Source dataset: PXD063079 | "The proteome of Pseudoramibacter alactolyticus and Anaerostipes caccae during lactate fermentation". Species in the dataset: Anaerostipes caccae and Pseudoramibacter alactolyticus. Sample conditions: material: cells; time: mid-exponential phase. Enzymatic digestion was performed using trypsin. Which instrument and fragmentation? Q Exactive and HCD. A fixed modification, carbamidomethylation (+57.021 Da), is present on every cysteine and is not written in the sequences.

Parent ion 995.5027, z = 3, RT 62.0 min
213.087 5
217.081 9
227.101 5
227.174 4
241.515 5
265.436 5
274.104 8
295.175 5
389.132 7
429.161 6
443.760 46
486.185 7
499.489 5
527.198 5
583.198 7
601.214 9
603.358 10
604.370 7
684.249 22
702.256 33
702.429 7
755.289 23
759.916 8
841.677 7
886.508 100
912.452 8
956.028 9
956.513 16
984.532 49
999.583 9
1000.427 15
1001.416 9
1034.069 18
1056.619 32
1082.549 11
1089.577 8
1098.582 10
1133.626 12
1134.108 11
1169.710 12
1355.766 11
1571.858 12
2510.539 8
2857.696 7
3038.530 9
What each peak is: 886.508 -> y8, 984.532 -> y18(2+), 443.760 -> y8(2+), 702.256 -> b7-17, 1056.619 -> y10, 1034.069 -> y19(2+), 1000.427 -> b10-17, 1169.710 -> y11, 1133.626 -> y21(2+), 1571.858 -> y14, 1355.766 -> y12, 603.358 -> y5, 217.081 -> internal TD, 999.583 -> y9, 601.214 -> b6-17, 956.028 -> y17(2+), 1089.577 -> y20-17(2+), 274.104 -> internal TDG, 389.132 -> internal TDGD, 486.185 -> b5-17, 702.429 -> y6, 429.161 -> b4-17, 213.087 -> b2-17, 227.101 -> internal PE
Best match: QTTDGDTAQVGPEISEWLGIPSVSNVRK [strong]
Formula: C128H206N36O46; Precursor mass error: -0.8 ppm; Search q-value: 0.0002; From protein: Electron transfer flavoprotein small subunit (ANACAC_01351, B0MCQ9); Protein positions: 143-170; Organism: Anaerostipes caccae; Neutral mass: 2983.486 Da; Order not fixed by the main ion series: Q1-T7, A8-Q9, P12-I14, S15-E16, P21-S22, S24-K28